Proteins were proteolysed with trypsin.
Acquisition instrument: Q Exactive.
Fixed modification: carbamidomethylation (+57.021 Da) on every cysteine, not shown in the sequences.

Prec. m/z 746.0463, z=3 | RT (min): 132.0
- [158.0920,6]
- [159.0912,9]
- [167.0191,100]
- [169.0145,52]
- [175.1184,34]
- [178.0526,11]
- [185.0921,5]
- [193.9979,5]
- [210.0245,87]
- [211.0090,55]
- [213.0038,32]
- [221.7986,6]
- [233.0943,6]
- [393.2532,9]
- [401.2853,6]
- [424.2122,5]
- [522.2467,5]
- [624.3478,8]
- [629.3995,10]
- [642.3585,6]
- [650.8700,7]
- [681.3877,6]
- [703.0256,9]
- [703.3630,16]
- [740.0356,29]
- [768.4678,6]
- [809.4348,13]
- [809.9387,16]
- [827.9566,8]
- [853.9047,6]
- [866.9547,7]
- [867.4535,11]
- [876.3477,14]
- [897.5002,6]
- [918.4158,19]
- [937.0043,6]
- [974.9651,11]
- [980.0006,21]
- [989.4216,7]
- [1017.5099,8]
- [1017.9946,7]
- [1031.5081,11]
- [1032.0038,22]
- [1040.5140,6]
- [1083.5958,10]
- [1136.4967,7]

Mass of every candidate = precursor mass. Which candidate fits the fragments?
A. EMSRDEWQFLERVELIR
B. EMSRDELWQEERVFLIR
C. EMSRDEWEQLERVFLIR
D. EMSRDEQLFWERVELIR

Selected: D, EMSRDEQLFWERVELIR. Matching b and y ions: 10 for A, 7 for B, 7 for C and 14 for D.

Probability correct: 0.99
Peak assignments: y1-NH3+ 158.0920, W immonium 159.0912, y1+ 175.1184, a2+ 233.0943, y6++ 393.2532, y3+ 401.2853, y9++ 624.3478, y5+ 629.3995, y16+++ 703.0256, y16+++ M+1 703.3630, precursor-H2O+++ 740.0356, y6-NH3+ 768.4678, y12++ 809.4348, y12++ M+1 809.9387, b13++ 853.9047, y13++ 866.9547, y13++ M+1 867.4535, b7+ 876.3477, y7-NH3+ 897.5002, b14++ 918.4158, b15++ 974.9651, y15-NH3++ 980.0006, b8+ 989.4216, b16++ 1031.5081, b16++ M+1 1032.0038, y8-NH3+ 1083.5958, b9+ 1136.4967